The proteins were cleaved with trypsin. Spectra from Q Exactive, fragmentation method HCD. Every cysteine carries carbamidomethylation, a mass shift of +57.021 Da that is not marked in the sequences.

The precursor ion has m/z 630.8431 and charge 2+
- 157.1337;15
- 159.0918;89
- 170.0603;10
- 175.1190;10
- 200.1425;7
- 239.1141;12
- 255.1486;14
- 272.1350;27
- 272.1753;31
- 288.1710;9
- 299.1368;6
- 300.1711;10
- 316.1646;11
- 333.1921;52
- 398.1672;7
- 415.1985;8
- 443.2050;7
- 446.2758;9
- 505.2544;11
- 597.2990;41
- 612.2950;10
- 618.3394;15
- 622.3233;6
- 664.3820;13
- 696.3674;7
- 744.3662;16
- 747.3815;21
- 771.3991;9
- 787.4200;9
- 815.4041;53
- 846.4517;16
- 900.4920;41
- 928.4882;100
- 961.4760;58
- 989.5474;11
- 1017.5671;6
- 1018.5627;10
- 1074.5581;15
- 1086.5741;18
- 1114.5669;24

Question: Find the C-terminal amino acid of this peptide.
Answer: Lysine (K)

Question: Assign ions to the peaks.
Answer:
333.1921  y2 +WK
446.2758  y3 +L
664.3820  y5 +FA
989.5474  y8 +PLD
272.1350  b2 +RD
597.2990  b5 +PLD
744.3662  b6 +F
815.4041  b7 +A
928.4882  b8 +L
1114.5669  b9 +W
316.1646  y2-NH3
900.4920  a8
1086.5741  a9
622.3233  parent-NH3++
272.1753  internal LW-CO
300.1711  internal LW
159.0918  immonium W

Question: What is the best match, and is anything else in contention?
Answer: RDPLDFALWK 0.99

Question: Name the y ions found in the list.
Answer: y2, y3, y5 and y8.

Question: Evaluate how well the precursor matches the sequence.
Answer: Calc. m/z 630.8404, error +4.3 ppm.

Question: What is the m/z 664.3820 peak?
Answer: Ion y5 is the peak at m/z 664.3820: the last 5 residues (FALWK), charge 1+.

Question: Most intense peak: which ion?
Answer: The signal at m/z 928.4882 corresponds to b8, namely the first 8 residues (RDPLDFAL), charge 1+.